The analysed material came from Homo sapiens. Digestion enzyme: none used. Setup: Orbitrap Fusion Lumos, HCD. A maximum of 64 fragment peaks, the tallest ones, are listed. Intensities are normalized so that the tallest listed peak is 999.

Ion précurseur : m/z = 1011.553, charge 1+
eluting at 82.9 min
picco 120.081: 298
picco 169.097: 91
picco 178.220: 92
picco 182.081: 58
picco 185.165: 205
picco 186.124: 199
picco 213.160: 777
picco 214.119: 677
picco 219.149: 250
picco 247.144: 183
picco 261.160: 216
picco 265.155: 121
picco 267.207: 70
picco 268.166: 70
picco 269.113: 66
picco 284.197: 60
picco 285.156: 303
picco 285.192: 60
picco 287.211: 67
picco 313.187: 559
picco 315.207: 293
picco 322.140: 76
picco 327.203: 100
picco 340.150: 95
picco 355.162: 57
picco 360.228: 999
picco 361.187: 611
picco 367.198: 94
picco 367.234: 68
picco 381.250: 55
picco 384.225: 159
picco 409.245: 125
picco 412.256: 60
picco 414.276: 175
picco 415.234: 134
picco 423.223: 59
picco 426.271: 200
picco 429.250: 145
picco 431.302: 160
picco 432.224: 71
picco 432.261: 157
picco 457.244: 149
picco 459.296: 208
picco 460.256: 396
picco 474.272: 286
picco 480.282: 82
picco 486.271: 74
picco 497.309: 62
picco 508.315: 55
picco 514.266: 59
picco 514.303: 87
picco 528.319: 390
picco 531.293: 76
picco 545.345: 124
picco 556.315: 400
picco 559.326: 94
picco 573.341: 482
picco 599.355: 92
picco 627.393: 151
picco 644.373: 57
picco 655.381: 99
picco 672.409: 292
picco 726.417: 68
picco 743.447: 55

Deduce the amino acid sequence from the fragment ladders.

Precursor m/z 1011.553 at 1+ works out to 1010.546 Da neutral mass.

Here is the y series, read from the C-terminus and starting from water plus a proton (19.018):
y1 182.081: +163.063 = Y
y2 269.113: +87.032 = S
y3 340.150: +71.037 = A
Step from the final y ion to the whole peptide (MH+): 671.40 = a gap, not read here

b ions: N-terminus first, starting mass one proton (1.007):
b2 213.160: +212.153 = a gap that could be L/I + V
b3 360.228: +147.068 = F
b4 459.296: +99.068 = V
b5 573.341: +114.045 = N
b6 672.409: +99.068 = V
b7 743.447: +71.038 = A
Step from the final b ion to the whole peptide (MH+ - H2O): 250.10 = a gap that could be C + F, or S + Y

That gives [212.153 Da]FVNVASY; these steps do not settle the rest.

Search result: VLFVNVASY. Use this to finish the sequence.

VL accounts for the 212.153 gap (calc. 212.152).
The peptide's calculated mass is 1010.544 Da.

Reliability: secure, 99%
Ions assigned: y1 182.081; y2 269.113; y3 340.150; b2 213.160; b3 360.228; b4 459.296; b5 573.341; b6 672.409; b7 743.447; y3-H2O 322.140; b5-NH3 556.315; b6-NH3 655.381; b7-NH3 726.417; a2 185.165; a4 431.302; a5 545.345; internal NVA 285.156; internal VNV 313.187; internal FVN 361.187; internal VNVA 384.225; internal FVNV 460.256; internal LFVN 474.272; imm(F) 120.081